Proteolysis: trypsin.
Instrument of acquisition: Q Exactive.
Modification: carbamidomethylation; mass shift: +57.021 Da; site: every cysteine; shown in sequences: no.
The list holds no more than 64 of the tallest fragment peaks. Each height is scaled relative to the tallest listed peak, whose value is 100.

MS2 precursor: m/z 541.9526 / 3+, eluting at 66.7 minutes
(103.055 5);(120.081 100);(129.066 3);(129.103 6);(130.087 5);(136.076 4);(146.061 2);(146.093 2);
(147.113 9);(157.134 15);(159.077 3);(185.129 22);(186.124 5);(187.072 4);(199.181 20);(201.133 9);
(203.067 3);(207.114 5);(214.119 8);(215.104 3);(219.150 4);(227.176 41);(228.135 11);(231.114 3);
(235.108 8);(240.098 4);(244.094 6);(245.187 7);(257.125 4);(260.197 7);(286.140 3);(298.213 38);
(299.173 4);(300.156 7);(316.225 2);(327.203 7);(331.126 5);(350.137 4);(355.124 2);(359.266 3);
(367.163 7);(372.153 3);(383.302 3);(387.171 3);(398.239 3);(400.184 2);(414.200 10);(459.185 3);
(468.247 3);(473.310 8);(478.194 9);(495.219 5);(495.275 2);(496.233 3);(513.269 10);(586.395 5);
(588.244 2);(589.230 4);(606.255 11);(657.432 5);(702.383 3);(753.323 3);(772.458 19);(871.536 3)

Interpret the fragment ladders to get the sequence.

Precursor (3+) at m/z 541.9526: neutral mass 1622.836 Da.

y ladder (C-terminus first), start = water + proton (19.018):
y1 147.113: +128.095 = K
y2 260.197: +113.084 = L/I
y3 359.266: +99.069 = V
y4 473.310: +114.044 = N
y5 586.395: +113.085 = L/I
y6 657.432: +71.037 = A
y7 772.458: +115.026 = D
y8 871.536: +99.078 = V
The last y ion falls 752.31 short of MH+, which corresponds to a gap that this step does not resolve

Beginning at a proton (1.007), read the b ions from the N-terminus:
b2 235.108: +234.101 = a gap that fits A + Y, or F + S, or H + P (order open)
b3 350.137: +115.029 = D
b4 478.194: +128.057 = Q
b5 606.255: +128.061 = Q
b6 753.323: +147.068 = F

That gives <gap 234.101>DQQFVDALNVLK; these steps do not settle the rest. Leu and Ile weigh the same, so both are written L.

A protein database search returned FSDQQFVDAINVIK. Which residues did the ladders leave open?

FS weighs 234.100, for the gap of 234.101.
Calculated mass 1622.830 Da; observed 1622.836 Da.

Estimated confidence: 99%
Assignments: 147.113 y1; 260.197 y2; 359.266 y3; 473.310 y4; 586.395 y5; 657.432 y6; 772.458 y7; 871.536 y8; 235.108 b2; 350.137 b3; 478.194 b4; 606.255 b5; 753.323 b6; 129.103 y1-H2O; 130.087 y1-NH3; 588.244 b5-H2O; 589.230 b5-NH3; 207.114 a2; 286.140 int(VDA); 299.173 int(AIN); 300.156 int(DAI); 327.203 int(INV); 331.126 int(SDQ); 372.153 int(DQQ); 398.239 int(AINV); 414.200 int(DAIN); 459.185 int(SDQQ); 120.081 F immonium